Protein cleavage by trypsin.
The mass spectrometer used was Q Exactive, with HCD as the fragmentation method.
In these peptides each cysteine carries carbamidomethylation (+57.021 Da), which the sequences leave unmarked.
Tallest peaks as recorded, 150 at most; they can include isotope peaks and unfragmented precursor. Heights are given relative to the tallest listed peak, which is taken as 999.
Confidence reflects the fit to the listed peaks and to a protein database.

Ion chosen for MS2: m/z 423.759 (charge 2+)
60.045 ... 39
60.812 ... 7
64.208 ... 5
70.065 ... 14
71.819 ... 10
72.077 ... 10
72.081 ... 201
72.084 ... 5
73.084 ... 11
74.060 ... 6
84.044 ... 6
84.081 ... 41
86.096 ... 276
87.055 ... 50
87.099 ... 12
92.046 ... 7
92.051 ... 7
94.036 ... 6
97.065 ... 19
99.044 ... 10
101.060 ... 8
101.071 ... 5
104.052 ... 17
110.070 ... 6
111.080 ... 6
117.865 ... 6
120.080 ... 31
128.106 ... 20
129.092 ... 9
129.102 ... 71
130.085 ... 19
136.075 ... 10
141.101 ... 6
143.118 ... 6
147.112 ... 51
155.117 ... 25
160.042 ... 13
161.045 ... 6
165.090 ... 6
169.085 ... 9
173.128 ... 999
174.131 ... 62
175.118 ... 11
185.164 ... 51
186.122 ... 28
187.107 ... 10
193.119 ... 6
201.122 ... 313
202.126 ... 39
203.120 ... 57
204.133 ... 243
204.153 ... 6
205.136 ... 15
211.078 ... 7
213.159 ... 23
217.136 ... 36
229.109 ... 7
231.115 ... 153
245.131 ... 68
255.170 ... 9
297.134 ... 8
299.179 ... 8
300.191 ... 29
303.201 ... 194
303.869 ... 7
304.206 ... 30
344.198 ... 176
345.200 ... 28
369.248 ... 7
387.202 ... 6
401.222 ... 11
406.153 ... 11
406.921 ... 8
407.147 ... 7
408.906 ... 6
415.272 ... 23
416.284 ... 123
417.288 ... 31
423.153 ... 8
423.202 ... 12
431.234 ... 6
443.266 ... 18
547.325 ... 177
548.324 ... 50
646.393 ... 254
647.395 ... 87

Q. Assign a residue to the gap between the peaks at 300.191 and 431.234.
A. The interval measures 131.043 and matches methionine (M), residue mass 131.040.

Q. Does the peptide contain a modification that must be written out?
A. No, nothing to report.

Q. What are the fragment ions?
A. 147.112 y1+ +K, 204.133 y2+ +G, 303.201 y3+ +V, 416.284 y4+ +L, 547.325 y5+ +M, 646.393 y6+ +V, 201.122 b2+ +SL, 300.191 b3+ +V, 431.234 b4+ +M, 129.102 y1-H2O+, 130.085 y1-NH3+, 186.122 y2-H2O+, 187.107 y2-NH3+, 60.045 a1+, 173.128 a2+, 185.164 LV-CO internal, 203.120 VM-CO internal, 213.159 LV internal, 217.136 ML-CO internal, 231.115 VM internal, 245.131 ML internal, 344.198 LVM internal, 401.222 MLVG internal, 443.266 VMLV internal, 72.081 immonium V, 84.081 immonium K-NH3, 86.096 immonium L/I, 104.052 immonium M, 73.084 immonium V M+1, 87.099 immonium L/I M+1, 174.131 a2+ M+1, 202.126 b2+ M+1, 205.136 y2+ M+1, 304.206 y3+ M+1, 345.200 LVM internal M+1, 417.288 y4+ M+1, 548.324 y5+ M+1, 647.395 y6+ M+1

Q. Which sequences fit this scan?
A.
* SLVMLVGK, 99%

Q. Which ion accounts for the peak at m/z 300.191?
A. That peak, m/z 300.191, is b3+: the first 3 residues (SLV), charge 1+.

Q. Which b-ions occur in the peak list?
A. b2, b3 and b4.